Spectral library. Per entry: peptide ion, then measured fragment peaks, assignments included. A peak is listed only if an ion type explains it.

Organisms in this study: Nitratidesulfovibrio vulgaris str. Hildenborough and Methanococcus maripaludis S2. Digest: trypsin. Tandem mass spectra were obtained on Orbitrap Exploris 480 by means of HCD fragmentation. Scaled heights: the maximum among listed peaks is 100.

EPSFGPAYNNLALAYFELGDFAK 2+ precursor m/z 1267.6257
120.081 [35] = immonium F, 129.103 [25] = y(1)-18, 136.077 [13] = immonium Y,
147.114 [15] = y(1), 169.098 [14] = int(PA), 199.108 [18] = a(2),
207.114 [23] = int(SF-28), 218.151 [15] = y(2), 226.120 [14] = int(GPA),
235.110 [14] = int(SF), 278.115 [12] = int(YN), 296.125 [24] = b(3)-18,
332.163 [15] = int(PSF), 365.220 [43] = y(3), 389.184 [15] = int(PSFG),
443.194 [32] = b(4)-18, 446.205 [16] = int(PAYN), 461.209 [12] = b(4),
480.246 [16] = y(4), 500.216 [87] = b(5)-18, 518.228 [15] = b(5),
537.268 [75] = y(5), 597.263 [34] = b(6)-18, 650.360 [50] = y(6),
668.307 [69] = b(7)-18, 673.337 [17] = int(PAYNNL), 686.321 [15] = b(7),
779.396 [50] = y(7), 831.379 [17] = b(8)-18, 849.388 [14] = b(8),
926.466 [56] = y(8), 1089.530 [72] = y(9), 1160.567 [77] = y(10),
1161.567 [86] = y(10) M+1, 1172.541 [29] = b(11)-18, 1173.549 [35] = b(11)-18 M+1,
1273.654 [59] = y(11), 1274.656 [87] = y(11) M+1, 1344.691 [65] = y(12),
1345.696 [100] = y(12) M+1, 1457.776 [19] = y(13), 1571.827 [17] = y(14)
Estimated confidence: 0.99